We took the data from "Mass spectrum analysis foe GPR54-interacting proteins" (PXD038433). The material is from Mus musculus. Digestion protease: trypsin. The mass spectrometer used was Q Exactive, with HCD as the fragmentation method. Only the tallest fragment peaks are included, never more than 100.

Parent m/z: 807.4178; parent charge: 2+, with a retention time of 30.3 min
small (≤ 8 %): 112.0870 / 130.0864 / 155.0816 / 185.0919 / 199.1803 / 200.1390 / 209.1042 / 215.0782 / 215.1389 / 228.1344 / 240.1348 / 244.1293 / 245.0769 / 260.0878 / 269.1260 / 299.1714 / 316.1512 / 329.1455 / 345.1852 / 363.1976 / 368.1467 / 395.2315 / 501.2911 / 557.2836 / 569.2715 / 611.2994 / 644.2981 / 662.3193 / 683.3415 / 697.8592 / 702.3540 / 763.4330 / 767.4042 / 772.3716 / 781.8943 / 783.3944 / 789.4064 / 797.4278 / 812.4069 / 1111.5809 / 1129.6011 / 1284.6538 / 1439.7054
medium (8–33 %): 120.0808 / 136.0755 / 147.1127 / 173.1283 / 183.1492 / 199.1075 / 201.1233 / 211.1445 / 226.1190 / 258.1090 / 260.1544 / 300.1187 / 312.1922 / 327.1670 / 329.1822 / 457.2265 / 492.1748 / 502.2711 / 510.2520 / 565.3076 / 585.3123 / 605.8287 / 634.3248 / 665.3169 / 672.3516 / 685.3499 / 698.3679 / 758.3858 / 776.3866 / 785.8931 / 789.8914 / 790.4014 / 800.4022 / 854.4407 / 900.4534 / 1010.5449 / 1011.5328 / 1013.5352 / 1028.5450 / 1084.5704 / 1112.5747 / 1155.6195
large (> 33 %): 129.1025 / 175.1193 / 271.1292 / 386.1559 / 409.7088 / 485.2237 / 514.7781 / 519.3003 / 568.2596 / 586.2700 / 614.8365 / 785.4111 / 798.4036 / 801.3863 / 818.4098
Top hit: (fo)-IEDVTPIPSDSTRR, probability 85%
Precursor error: +9.5 ppm; From protein: Small ribosomal subunit protein uS11 (Rps14, P62264); Position in protein: 129-142; Organism: Mus musculus; Order taken from the database: I1-E2, P6-I7, P8-S9, S11-R13
Assigned peaks:
mz,ion
519.3003,y4
175.1193,y1
614.8365,y11^2
386.1559,b3
586.2700,b5
514.7781,y9^2
485.2237,b4
798.4036,prec-18^2
271.1292,b2
818.4098,y7
568.2596,b5-18
409.7088,y7^2
801.3863,y7-17
565.3076,y10^2
1028.5450,y9
1011.5328,y9-17
800.4022,y7-18
1010.5449,y9-18
201.1233,VT internal
173.1283,VT-28 internal
457.2265,a4
672.3516,y12^2
183.1492,PI-28 internal
211.1445,PI internal
1112.5747,y10-17
300.1187,PSD internal
199.1075,TP internal
634.3248,y5
312.1922,TPI internal
502.2711,y4-17
665.3169,b6-18
605.8287,y11-18^2
368.1467,b3-18
316.1512,DVT internal
644.2981,PSDSTR internal
1111.5809,y10-18
501.2911,y4-18
1439.7054,b13
395.2315,PIPS internal
245.0769,ED internal
185.0919,PS internal
1129.6011,y10
112.0870,imm. R-17